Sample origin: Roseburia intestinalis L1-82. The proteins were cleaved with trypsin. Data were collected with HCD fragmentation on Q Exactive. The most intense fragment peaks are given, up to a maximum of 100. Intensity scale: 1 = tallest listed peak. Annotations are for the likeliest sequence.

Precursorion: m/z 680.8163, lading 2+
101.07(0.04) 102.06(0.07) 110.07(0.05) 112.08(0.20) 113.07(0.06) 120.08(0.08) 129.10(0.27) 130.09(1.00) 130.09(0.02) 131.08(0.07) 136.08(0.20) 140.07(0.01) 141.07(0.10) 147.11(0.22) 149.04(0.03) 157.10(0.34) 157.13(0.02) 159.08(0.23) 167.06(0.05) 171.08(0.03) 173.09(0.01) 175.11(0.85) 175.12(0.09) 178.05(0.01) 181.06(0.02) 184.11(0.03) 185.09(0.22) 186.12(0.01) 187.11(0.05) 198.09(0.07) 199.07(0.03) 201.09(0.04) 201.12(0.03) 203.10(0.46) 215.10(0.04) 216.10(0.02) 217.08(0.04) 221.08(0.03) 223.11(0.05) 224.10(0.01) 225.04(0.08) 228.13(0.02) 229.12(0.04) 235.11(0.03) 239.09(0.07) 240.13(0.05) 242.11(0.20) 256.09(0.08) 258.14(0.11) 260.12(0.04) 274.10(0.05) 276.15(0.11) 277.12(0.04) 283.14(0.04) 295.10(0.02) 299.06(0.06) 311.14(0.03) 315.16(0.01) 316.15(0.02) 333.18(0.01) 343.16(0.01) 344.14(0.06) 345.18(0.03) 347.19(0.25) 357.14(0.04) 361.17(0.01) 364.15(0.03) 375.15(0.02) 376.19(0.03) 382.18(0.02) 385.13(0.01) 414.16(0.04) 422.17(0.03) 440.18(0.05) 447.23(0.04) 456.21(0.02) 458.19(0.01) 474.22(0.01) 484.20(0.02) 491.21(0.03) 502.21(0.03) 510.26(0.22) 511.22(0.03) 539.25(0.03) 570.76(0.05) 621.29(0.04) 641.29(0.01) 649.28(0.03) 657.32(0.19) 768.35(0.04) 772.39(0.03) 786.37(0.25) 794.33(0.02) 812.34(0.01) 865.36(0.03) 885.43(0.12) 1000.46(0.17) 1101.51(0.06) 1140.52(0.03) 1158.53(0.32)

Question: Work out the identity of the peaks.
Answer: 147.11 = y_1 +K; 276.15 = y_2 +E; 347.19 = y_3 +A; 510.26 = y_4 +Y; 657.32 = y_5 +F; 786.37 = y_6 +E; 885.43 = y_7 +V; 1000.46 = y_8 +D; 1101.51 = y_9 +T; 1158.53 = y_10 +G; 203.10 = b_2 +TT; 260.12 = b_3 +G; 361.17 = b_4 +T; 129.10 = y_1-H2O; 130.09 = y_1-NH3; 258.14 = y_2-H2O; 768.35 = y_6-H2O; 1140.52 = y_10-H2O; 570.76 = y_10-H2O²⁺; 621.29 = y_11-H2O²⁺; 185.09 = b_2-H2O; 242.11 = b_3-H2O; 343.16 = b_4-H2O; 458.19 = b_5-H2O; 175.11 = a_2; 333.18 = a_4; 131.08 = internal-TG-CO; 141.07 = internal-TG-H2O; 159.08 = internal-TG; 173.09 = internal-AE-CO; 187.11 = internal-DV-CO; 199.07 = internal-TD-H2O; 201.09 = internal-AE; 201.12 = internal-VE-CO; 215.10 = internal-DV; 217.08 = internal-TD; 229.12 = internal-VE; 235.11 = internal-YA; 256.09 = internal-GTD-H2O; 274.10 = internal-GTD; 277.12 = internal-EF; 283.14 = internal-FY-CO; 311.14 = internal-FY; 316.15 = internal-TDV; 344.14 = internal-DVE; 364.15 = internal-YAE; 375.15 = internal-TGTD; 376.19 = internal-VEF; 382.18 = internal-FYA; 422.17 = internal-EFY-H2O; 440.18 = internal-EFY; 491.21 = internal-DVEF; 511.22 = internal-EFYA; 539.25 = internal-VEFY; 102.06 = E immonium; 120.08 = F immonium; 136.08 = Y immonium

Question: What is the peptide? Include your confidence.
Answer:
1. TTGTDVEFYAEK	0.99